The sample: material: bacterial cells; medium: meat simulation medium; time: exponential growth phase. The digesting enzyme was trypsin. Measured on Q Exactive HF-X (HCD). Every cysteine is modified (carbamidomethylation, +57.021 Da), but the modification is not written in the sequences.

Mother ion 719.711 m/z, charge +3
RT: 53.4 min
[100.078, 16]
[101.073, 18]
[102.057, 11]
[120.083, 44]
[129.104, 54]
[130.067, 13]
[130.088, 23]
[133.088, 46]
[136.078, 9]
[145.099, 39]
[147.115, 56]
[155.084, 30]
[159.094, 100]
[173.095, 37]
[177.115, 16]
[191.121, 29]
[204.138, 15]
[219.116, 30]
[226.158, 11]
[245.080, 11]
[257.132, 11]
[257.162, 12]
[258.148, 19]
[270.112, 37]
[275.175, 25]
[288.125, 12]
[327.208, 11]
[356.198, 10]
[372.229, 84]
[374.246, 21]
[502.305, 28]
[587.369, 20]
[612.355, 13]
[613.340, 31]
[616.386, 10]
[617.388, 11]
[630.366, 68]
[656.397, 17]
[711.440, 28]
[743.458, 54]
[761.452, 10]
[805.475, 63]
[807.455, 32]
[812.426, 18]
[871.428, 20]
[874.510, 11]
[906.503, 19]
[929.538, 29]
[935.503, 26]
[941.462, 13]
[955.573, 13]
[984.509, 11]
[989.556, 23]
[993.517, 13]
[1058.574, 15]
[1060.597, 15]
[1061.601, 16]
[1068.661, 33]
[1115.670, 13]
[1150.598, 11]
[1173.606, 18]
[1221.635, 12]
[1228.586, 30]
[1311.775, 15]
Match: ATDPTKEQIDEWIQQVQK (secure)
Theoretical neutral mass: 2156.0750 Da
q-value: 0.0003
Protein: RNA polymerase sigma factor SigB (sigB, A0A1D2KBV1)
Position in protein: 7-24
Ion assignments:
mz,ion
101.073,imm. Q
102.057,imm. E
129.104,y1-H2O
130.088,y1-NH3
145.099,a2
147.115,y1
155.084,b2-H2O
159.094,imm. W
173.095,b2
245.080,int(DE)
258.148,y2-NH3
270.112,b3-H2O
275.175,y2
288.125,b3
327.208,int(PTK)
356.198,int(QQV)
372.229,y6^2+
374.246,y3
502.305,y4
613.340,y5-NH3
630.366,y5
743.458,y6
871.428,b8
929.538,y7
935.503,y15^2+
984.509,b9
1058.574,y8
1173.606,y9
1228.586,b11